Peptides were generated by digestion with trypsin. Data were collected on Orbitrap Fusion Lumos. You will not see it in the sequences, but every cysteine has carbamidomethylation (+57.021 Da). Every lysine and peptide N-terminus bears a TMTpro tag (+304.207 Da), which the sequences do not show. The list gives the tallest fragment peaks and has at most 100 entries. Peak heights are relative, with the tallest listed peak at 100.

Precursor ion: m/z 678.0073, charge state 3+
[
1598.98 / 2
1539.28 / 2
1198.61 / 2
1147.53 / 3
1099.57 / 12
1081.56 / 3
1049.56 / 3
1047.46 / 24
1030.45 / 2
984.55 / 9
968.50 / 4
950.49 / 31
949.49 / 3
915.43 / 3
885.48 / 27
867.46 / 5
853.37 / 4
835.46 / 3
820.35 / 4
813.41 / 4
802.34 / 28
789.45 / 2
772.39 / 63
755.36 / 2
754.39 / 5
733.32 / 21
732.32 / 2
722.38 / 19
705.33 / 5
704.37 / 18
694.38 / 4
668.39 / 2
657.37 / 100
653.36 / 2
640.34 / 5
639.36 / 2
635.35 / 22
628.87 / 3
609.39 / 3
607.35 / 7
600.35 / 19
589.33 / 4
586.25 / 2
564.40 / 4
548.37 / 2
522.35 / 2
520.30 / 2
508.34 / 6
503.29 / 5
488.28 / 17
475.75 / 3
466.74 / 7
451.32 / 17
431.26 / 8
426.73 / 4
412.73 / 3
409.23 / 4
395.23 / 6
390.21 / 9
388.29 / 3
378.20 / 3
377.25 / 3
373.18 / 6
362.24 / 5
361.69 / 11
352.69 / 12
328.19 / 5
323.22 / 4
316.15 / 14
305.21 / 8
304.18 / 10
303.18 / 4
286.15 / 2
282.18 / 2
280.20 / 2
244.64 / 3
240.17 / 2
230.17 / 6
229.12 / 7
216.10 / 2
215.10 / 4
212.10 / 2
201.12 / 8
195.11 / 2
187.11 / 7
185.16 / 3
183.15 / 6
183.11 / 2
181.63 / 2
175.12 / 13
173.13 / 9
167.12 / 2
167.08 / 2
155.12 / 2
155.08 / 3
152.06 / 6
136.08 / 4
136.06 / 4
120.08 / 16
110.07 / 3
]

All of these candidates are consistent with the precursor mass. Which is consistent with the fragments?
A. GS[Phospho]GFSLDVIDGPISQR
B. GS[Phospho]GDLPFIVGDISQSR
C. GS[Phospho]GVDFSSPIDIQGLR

GS[Phospho]GFSLDVIDGPISQR, candidate A. Series b and y, matched ions: 15 for A, 4 for B and 3 for C.

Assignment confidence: very high, 99%
Ion assignments: 120.08 [imm F]; 155.08 [internal GP]; 173.13 [internal SL-28]; 175.12 [y1]; 183.11 [internal SL-18]; 187.11 [internal DV-28]; 201.12 [internal SL]; 215.10 [internal DV]; 216.10 [internal SQ]; 229.12 [internal LD]; 286.15 [y2-17]; 303.18 [y2]; 305.21 [cleaved tag]; 316.15 [internal SLD]; 328.19 [internal LDV]; 362.24 [b1]; 373.18 [y3-17]; 390.21 [y3]; 431.26 [b2-98]; 488.28 [b3-98]; 503.29 [y4]; 586.25 [b3]; 600.35 [y5]; 635.35 [b4-98]; 639.36 [y6-18]; 640.34 [y6-17]; 657.37 [y6]; 705.33 [a4]; 722.38 [b5-98]; 733.32 [b4]; 754.39 [y7-18]; 755.36 [y7-17]; 772.39 [y7]; 802.34 [b5-18]; 820.35 [b5]; 835.46 [b6-98]; 867.46 [y8-18]; 885.48 [y8]; 915.43 [b6-18]; 950.49 [b7-98]; 984.55 [y9]; 1030.45 [b7-18]; 1049.56 [b8-98]; 1081.56 [y10-18]; 1099.57 [y10]; 1147.53 [b8]